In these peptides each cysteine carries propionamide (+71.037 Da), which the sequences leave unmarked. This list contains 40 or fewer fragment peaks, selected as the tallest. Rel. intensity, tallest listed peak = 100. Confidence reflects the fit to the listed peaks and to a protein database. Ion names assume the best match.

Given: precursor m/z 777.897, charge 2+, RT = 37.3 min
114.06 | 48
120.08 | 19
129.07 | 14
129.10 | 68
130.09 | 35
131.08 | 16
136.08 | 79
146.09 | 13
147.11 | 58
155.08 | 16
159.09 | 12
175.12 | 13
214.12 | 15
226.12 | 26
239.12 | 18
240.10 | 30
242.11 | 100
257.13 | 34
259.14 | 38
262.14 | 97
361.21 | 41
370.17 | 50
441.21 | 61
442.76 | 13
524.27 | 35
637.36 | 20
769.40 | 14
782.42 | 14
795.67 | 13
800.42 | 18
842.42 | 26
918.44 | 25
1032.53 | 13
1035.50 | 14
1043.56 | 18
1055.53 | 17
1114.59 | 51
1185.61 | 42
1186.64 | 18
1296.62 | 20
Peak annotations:
114.06  b_1
129.10  y_1-H2O
130.09  y_1-NH3
136.08  immonium Y
147.11  y_1
214.12  a_2
242.11  b_2
257.13  internal QQ
262.14  y_2
361.21  y_3
370.17  b_3
441.21  b_4
524.27  y_4
637.36  y_5
800.42  y_6
918.44  b_8
1114.59  y_9
1185.61  y_10
Candidate: (ac)-AQQAADKYLYVDK
Certainty: 0.99
Modifications: acetylation on the N-terminus | Elemental formula: C70H107N17O23 | Share of listed intensity explained: 69% | Backbone bonds with an ion: 10 of 12 | Protein: Myosin-9 (MYH9, P35579) | Position in protein: 2-14 | Taxon: Homo sapiens | Measured neutral mass: 1553.779 Da | Residues whose order the peaks leave open: A5-K7

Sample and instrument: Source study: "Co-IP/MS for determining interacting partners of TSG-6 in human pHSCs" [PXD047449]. Sample from Homo sapiens. Sample details: material: primary hepatic stellate cells; treatment: vehicle (PBS); time: 1 h; extract: anti-His tag co-immunoprecipitation. For digestion, trypsin was used. The mass spectrometer used was Orbitrap Fusion, with HCD as the fragmentation method.